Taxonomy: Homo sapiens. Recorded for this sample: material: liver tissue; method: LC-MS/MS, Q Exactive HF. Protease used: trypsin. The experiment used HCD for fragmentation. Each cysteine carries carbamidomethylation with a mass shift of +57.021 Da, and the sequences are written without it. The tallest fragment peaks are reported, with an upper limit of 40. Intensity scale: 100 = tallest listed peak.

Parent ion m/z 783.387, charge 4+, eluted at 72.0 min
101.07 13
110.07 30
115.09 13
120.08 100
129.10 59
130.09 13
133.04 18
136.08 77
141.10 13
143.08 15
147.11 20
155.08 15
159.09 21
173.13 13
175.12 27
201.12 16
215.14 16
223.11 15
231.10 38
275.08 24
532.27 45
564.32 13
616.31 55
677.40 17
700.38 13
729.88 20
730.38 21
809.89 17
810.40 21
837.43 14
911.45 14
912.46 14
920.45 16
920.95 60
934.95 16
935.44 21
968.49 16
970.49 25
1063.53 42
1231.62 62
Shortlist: {"AKEVGATIESYISYCGGLPAPEHSNNPLR": 0.90}
Modified residues: only the fixed ones | Calculated monoisotopic mass: 3129.5189 Da | Intensity explained: 53% | Backbone bonds with an ion: 8 of 28 | From protein: Alpha-aminoadipic semialdehyde synthase, mitochondrial (AASS, Q9UDR5) | Location: 619-647 | Order not shown by the fragments: A1-I12, S13-Y14, G16-L18, P19-A20, P21-E22, S24-L28
Peak identities: 110.07 (immonium H); 133.04 (immonium C(cam)); 136.08 (immonium Y); 173.13 (internal IS-CO); 175.12 (y(1)); 201.12 (internal IS); 215.14 (internal TI); 275.08 (internal CGG); 532.27 (y(9)^2); 616.31 (y(11)^2); 700.38 (y(6)); 729.88 (y(14)^2); 730.38 (y(14)^2 13C); 809.89 (y(15)^2); 810.40 (y(15)^2 13C); 837.43 (y(7)); 934.95 (y(17)^2); 935.44 (y(17)^2 13C); 1063.53 (y(9)); 1231.62 (y(11))